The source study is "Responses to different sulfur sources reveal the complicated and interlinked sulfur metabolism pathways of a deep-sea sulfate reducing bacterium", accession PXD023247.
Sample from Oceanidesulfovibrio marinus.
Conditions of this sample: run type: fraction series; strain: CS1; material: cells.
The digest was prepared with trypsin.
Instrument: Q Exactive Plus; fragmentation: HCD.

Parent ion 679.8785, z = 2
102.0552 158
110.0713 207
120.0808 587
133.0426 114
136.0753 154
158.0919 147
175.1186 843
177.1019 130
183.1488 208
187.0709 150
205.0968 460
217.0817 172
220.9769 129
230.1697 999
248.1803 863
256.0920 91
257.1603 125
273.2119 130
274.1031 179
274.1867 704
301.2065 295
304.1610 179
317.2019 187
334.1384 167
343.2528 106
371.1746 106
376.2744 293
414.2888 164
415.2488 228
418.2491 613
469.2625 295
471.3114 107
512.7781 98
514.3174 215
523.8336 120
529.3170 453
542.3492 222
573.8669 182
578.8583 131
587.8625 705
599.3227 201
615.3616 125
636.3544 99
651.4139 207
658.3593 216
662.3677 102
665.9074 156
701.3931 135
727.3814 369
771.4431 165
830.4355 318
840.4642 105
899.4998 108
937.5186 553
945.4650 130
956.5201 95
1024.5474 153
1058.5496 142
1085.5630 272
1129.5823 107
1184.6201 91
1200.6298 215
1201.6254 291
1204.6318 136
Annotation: 175.1186 -> y1 +R, 274.1867 -> y2 +V, 701.3931 -> y6, 830.4355 -> y7 +E, 945.4650 -> y8 +D, 1058.5496 -> y9 +I, 301.2065 -> b1 +[+229.1629]-A, 414.2888 -> b2 +I, 529.3170 -> b3 +D, 658.3593 -> b4 +E, 771.4431 -> b5 +L, 899.4998 -> b6 +Q, 956.5201 -> b7 +G, 1085.5630 -> b8 +Q[+0.9840], 158.0919 -> y1-NH3, 257.1603 -> y2-NH3, 273.2119 -> a1, 102.0552 -> imm E, 230.1697 -> whole tag
Assignment: [+229.1629]-AIDELQGQ[+0.9840]VR (very strong)
Calculated monoisotopic mass: 1357.7404 Da; Share of listed intensity explained: 35%; Backbone bonds with an ion: 9 of 9; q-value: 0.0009; From protein: Aspartate-semialdehyde dehydrogenase (asd, A0A6P1ZPW2); Species: Oceanidesulfovibrio marinus; Neutral mass: 1357.742 Da; Residues whose order the peaks leave open: none